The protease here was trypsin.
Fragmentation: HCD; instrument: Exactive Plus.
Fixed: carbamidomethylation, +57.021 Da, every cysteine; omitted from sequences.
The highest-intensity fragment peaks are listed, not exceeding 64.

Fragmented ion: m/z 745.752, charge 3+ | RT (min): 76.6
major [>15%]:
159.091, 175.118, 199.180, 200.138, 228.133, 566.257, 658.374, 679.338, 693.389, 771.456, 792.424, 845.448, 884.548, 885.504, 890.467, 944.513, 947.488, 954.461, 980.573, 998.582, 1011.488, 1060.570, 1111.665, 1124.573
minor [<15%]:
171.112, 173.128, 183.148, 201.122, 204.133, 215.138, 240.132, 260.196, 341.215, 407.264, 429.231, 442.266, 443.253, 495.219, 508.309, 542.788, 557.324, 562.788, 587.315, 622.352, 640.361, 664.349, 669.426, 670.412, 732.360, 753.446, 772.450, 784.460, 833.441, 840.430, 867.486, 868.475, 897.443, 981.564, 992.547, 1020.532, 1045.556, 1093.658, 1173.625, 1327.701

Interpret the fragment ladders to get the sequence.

Precursor (3+) at m/z 745.752: neutral mass 2234.234 Da.

y ladder (C-terminus first), start = water + proton (19.018):
y2 260.196: +241.178 = a gap (could be K + L/I, in either order)
y3 407.264: +147.068 = F
y4 508.309: +101.045 = T
y5 622.352: +114.043 = N
y6 693.389: +71.037 = A
y7 840.430: +147.041 = M(+15.99)
y8 897.443: +57.013 = G
y9 954.461: +57.018 = G
y10 1011.488: +57.027 = G
y11 1124.573: +113.085 = L/I
From the final y ion to the full peptide (MH+): 1110.67 = unidentified residues

Series: b; read from: N-terminus; start: a proton (1.007):
b2 228.133: +227.126 = a gap (could be A + R, or L/I + N, or Q + V, in either order)
b3 341.215: +113.082 = L/I
b4 442.266: +101.051 = T
b6 669.426: +227.160 = a gap (could be K + V, in either order)
b7 784.460: +115.034 = D
b8 885.504: +101.044 = T
b9 998.582: +113.078 = L/I
b10 1111.665: +113.083 = L/I

What the steps support is {227.126}LT{227.160}DTLLLGGGM(+15.99)ANTF{241.178}; they leave the rest open. Mass does not tell L from I, so L stands for either.

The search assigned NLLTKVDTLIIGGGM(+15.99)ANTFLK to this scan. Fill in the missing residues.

The gap of 227.126 is NL, calculated 227.127.
The gap of 227.160 is KV, calculated 227.163.
The gap of 241.178 is LK, calculated 241.179.
Calculated mass 2234.234 Da; observed 2234.234 Da.

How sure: almost certain
Peak assignments:
260.20,y2 +LK
407.26,y3 +F
204.13,y3++
508.31,y4 +T
622.35,y5 +N
693.39,y6 +A
840.43,y7 +M(+15.99)
897.44,y8 +G
954.46,y9 +G
1011.49,y10 +G
1124.57,y11 +I
562.79,y11++
833.44,y16++
228.13,b2 +NL
341.22,b3 +L
442.27,b4 +T
669.43,b6 +KV
784.46,b7 +D
885.50,b8 +T
443.25,b8++
998.58,b9 +L
1111.67,b10 +I
890.47,y9-CH4SO
947.49,y10-CH4SO
1060.57,y11-CH4SO
867.49,b8-H2O
868.48,b8-NH3
980.57,b9-H2O
981.56,b9-NH3
1093.66,b10-H2O
200.14,a2
171.11,internal-IG
215.14,internal-LT
429.23,internal-VDTL